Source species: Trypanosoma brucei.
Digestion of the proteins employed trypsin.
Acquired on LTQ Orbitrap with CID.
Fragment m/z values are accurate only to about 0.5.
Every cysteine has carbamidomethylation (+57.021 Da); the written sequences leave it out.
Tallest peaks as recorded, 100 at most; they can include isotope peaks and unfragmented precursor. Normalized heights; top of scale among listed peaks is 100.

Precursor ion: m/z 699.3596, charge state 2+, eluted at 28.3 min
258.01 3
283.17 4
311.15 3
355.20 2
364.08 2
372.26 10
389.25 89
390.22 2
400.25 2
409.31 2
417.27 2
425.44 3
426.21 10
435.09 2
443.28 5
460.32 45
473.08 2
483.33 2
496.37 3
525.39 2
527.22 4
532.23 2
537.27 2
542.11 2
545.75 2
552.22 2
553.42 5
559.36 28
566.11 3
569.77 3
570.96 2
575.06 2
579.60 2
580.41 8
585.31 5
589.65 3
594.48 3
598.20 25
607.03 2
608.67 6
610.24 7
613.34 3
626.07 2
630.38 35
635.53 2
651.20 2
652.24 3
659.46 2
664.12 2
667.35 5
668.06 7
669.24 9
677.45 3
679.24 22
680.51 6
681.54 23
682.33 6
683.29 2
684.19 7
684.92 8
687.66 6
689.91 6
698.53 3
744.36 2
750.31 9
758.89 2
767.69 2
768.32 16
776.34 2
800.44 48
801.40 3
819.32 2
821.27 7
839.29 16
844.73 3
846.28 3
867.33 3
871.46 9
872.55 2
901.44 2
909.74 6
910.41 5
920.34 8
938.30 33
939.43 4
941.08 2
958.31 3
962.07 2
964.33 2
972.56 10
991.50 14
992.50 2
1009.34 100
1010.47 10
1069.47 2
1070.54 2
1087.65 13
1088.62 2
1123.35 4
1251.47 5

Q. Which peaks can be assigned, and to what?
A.
389.25,y3 +NQK
460.32,y4 +A
559.36,y5 +V
630.38,y6 +A
800.44,y8 +VA
871.46,y9 +A
972.56,y10 +T
1087.65,y11 +D
311.15,b2 +YF
426.21,b3 +D
527.22,b4 +T
598.20,b5 +A
768.32,b7 +VA
839.29,b8 +A
938.30,b9 +V
1009.34,b10 +A
372.26,y3-NH3
443.28,y4-NH3
613.34,y6-NH3
1069.47,y11-H2O
679.24,b6-H2O
750.31,b7-H2O
920.34,b9-H2O
991.50,b10-H2O
283.17,a2
669.24,a6
390.22,y3 13C
801.40,y8 13C
872.55,y9 13C
939.43,b9 13C
992.50,b10-H2O 13C
1010.47,b10 13C
1088.62,y11 13C

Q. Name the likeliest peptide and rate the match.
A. {"YFDTAVAAVANQK": "near certain, 99%"}

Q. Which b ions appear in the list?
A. b2, b3, b4, b5, b7, b8, b9 and b10.

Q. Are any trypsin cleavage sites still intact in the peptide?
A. No, none.